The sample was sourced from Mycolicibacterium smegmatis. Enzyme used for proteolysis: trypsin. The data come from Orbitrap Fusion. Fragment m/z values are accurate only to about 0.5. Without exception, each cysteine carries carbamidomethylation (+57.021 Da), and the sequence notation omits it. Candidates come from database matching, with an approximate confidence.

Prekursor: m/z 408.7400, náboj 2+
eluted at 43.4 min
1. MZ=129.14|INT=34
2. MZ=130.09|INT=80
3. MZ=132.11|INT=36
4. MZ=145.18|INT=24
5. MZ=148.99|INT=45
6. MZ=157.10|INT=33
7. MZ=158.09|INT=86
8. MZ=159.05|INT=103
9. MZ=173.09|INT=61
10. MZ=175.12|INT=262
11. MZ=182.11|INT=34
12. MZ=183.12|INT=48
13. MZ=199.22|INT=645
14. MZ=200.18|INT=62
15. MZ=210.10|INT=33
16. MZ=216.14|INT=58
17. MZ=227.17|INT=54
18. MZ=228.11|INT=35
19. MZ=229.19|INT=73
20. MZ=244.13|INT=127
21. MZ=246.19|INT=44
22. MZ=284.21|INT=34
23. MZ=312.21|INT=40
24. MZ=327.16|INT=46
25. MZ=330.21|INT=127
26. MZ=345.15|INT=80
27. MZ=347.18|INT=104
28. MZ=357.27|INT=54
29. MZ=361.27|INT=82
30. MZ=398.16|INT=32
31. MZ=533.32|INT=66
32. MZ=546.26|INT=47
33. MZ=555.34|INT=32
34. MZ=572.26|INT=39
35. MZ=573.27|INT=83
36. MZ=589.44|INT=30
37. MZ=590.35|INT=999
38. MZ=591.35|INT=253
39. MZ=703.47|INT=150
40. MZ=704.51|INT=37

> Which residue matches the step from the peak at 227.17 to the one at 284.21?
A difference of 57.04 is observed; it matches glycine (G), residue mass 57.02.

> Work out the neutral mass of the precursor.
815.465 Da. Working: subtract the proton mass 1.00728 from the m/z, then multiply by 2.

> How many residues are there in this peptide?
Peptide length = 7 residues.

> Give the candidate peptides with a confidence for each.
LIGWTAR
Est. probability: 0.99

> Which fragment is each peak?
590.35 -> y5, 199.22 -> a2, 175.12 -> y1, 591.35 -> y5 M+1, 703.47 -> y6, 330.21 -> y3-NH3, 347.18 -> y3, 159.05 -> Imm-W, 158.09 -> y1-NH3, 573.27 -> y5-NH3, 229.19 -> y2-NH3, 533.32 -> y4, 227.17 -> b2, 246.19 -> y2, 572.26 -> y5-H2O, 704.51 -> y6 M+1, 284.21 -> b3, 157.10 -> y1-H2O

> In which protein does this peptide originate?
Fatty acid synthase (MSMEI_4637, I7GCU8), residues 1292 to 1298.

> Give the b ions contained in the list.
b2 and b3.

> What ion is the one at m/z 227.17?
mz=227.17; ion=b2; description=the first 2 residues (LI), charge 1+

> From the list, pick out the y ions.
y1, y2, y3, y4, y5 and y6.